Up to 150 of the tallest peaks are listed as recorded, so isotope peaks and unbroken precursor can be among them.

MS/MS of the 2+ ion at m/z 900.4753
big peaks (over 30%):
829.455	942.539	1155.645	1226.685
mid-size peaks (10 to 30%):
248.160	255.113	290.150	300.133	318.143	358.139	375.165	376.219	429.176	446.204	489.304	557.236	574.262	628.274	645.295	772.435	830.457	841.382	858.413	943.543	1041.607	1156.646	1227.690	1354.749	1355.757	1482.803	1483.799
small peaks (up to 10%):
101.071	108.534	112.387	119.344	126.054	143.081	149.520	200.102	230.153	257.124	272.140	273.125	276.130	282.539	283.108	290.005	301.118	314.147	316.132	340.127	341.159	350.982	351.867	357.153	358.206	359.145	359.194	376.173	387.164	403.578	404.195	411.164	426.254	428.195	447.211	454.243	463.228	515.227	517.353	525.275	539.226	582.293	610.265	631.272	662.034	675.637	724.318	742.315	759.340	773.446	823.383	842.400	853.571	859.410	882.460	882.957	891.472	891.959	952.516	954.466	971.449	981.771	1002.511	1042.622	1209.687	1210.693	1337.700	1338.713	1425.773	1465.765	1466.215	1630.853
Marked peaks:
829.455	y7
942.539	y8
1226.685	y11
1155.645	y10
772.435	y6
1482.803	y14
830.457	y7 13C
1227.690	y11 13C
375.165	b3
943.543	y8 13C
376.219	y3
358.139	b3-NH3
446.204	b4
1041.607	y9
290.150	a2
1156.646	y10 13C
1483.799	y14 13C
429.176	b4-NH3
318.143	b2
1354.749	y12
858.413	b8
841.382	b8-NH3
1355.757	y12 13C
300.133	b2-H2O
645.295	b6
628.274	b6-NH3
489.304	y4
574.262	b5
557.236	b5-NH3
248.160	y2
358.206	y3-H2O
143.081	a1
359.194	y3-NH3
759.340	b7
891.959	prec-NH3²⁺
1425.773	y13
301.118	b2-NH3
200.102	internal AQ
742.315	b7-NH3
859.410	b8 13C
357.153	b3-H2O
428.195	b4-H2O
891.472	prec-H2O²⁺
101.071	immonium Q
454.243	internal IGPW
404.195	internal FGAQ
359.145	b3-NH3 13C
1465.765	y14-NH3
257.124	internal GAQ
314.147	internal QAN
447.211	b4 13C
341.159	internal GPW
954.466	b9-NH3
230.153	y2-H2O
Likeliest peptide: (ac)-QFGAQANVIGPWIQTK (very strong)
Chemical formula: C83H126N22O23
Monoisotopic mass: 1798.9366 Da
Error: -0.3 ppm
Bond coverage: 12 of 15
Neutral mass: 1798.936 Da
Order not fixed by the main ion series: Q1-F2, P11-W12, T15-K16

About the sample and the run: Sampled organism(s): Homo sapiens. The digesting enzyme was trypsin. Fragmentation was carried out by HCD.